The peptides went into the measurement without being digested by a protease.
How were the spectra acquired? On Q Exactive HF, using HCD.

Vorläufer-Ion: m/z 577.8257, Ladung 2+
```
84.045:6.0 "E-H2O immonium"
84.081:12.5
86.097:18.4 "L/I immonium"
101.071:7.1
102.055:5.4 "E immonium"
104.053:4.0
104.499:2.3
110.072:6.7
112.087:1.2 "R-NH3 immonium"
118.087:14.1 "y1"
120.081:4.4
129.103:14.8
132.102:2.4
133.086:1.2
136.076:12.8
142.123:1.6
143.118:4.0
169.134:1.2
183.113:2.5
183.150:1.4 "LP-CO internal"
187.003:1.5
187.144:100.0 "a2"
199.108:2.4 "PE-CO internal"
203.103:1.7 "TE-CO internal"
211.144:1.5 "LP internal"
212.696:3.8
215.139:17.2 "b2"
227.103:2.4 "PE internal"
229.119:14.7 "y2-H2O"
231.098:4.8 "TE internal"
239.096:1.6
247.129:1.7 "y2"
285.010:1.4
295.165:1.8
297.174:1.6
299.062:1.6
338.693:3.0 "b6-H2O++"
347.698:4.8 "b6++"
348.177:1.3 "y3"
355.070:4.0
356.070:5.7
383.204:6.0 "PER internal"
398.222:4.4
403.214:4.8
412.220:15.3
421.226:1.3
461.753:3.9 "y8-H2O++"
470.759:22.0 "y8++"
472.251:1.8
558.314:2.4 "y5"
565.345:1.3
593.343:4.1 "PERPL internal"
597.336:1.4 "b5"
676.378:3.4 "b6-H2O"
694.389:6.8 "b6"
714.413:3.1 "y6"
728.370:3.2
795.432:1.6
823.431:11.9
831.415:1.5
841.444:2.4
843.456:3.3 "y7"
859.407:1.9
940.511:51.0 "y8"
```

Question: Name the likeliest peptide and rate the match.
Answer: TLPERPLTEV - near certain, 99%

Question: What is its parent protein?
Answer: Serine/threonine-protein phosphatase 1 regulatory subunit 10 (PPP1R10, Q96QC0), residues 169 to 178.

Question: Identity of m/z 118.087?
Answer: Peak at m/z 118.087, assigned y1: the last residue (V), charge 1+.

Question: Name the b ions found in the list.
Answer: b2, b5 and b6.